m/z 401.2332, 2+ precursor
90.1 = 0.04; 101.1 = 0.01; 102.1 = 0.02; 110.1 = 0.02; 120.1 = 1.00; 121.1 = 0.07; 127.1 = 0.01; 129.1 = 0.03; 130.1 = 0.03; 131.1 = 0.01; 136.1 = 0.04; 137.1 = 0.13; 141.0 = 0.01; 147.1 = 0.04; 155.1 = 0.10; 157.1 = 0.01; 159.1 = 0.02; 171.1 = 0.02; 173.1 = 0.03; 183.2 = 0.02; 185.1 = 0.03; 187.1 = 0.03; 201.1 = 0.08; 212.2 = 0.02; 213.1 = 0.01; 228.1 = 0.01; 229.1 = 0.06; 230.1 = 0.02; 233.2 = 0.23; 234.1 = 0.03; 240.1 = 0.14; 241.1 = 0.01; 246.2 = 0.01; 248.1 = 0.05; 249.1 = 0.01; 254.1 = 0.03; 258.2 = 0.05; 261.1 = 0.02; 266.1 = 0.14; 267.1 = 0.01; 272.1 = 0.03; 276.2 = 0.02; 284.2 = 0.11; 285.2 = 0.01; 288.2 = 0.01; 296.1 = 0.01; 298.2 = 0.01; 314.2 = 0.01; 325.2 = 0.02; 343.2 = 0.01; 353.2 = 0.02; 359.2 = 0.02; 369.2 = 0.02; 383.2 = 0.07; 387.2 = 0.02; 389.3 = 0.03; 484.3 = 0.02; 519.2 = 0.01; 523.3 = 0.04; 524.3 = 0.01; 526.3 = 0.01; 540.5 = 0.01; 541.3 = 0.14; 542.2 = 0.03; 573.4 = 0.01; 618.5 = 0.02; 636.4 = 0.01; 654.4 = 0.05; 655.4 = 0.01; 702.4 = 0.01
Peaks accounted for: 155.1 -> y1 +K[+8.0142], 284.2 -> y2 +E, 383.2 -> y3 +V, 484.3 -> y4 +T, 541.3 -> y5 +G, 654.4 -> y6 +L, 261.1 -> b2 +FL, 137.1 -> y1-H2O, 266.1 -> y2-H2O, 523.3 -> y5-H2O, 233.2 -> a2, 542.2 -> y5 iso1, 655.4 -> y6 iso1
Call: FLGTVEK[+8.0142]
Assignment confidence: 99%
Lower-ranked matches: -
Modifications: a heavy SILAC label on K7 | Calculated monoisotopic mass: 800.4524 Da | Source protein: Cold shock domain-containing protein E1 (CSDE1, O75534)

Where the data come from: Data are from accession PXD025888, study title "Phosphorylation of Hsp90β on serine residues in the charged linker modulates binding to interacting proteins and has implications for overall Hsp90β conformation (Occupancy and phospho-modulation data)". The sample was obtained from Homo sapiens. MS/MS acquired on Orbitrap Fusion. Fragment tolerance: 0.5 m/z.